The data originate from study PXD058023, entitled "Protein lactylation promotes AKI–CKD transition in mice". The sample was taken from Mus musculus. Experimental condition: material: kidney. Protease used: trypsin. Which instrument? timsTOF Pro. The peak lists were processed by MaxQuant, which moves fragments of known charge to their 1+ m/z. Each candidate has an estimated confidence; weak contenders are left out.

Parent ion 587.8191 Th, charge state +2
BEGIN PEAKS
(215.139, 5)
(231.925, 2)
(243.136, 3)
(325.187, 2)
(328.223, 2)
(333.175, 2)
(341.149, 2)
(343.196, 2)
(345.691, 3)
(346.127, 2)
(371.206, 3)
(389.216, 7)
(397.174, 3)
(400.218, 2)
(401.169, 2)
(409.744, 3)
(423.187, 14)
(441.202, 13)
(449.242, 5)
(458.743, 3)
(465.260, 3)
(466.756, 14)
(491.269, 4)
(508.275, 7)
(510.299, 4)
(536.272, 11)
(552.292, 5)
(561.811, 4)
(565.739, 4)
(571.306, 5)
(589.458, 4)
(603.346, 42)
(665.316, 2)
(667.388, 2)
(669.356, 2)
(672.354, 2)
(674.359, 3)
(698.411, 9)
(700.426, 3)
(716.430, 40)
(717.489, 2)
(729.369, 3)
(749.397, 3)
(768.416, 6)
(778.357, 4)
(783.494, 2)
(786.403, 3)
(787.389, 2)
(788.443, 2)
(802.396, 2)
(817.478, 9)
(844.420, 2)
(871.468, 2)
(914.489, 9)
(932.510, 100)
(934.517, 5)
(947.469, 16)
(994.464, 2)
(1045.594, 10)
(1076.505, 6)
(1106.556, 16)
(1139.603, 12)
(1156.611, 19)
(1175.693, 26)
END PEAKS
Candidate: EIDTLK[hydroxyisobutyryl]QNK
Certainty: probable, 90%
PTMs: hydroxyisobutyrylation on K6 | Molecular formula: C50H87N13O19 | Calculated monoisotopic mass: 1173.6241 Da | Precursor mass error: -0.4 ppm | Cleavages seen: 7 of 8 | Species: Mus musculus
Ions assigned:
  389.216 y3
  603.346 y4
  716.430 y5
  817.478 y6
  932.510 y7
  466.756 y7++
  1045.594 y8
  243.136 b2
  914.489 b7
  371.206 y3-H2O
  441.202 b4-H2O
  768.416 b6-H2O
  449.242 b7-NH3++
  215.139 a2
  328.223 int(LK[hydroxyisobutyryl])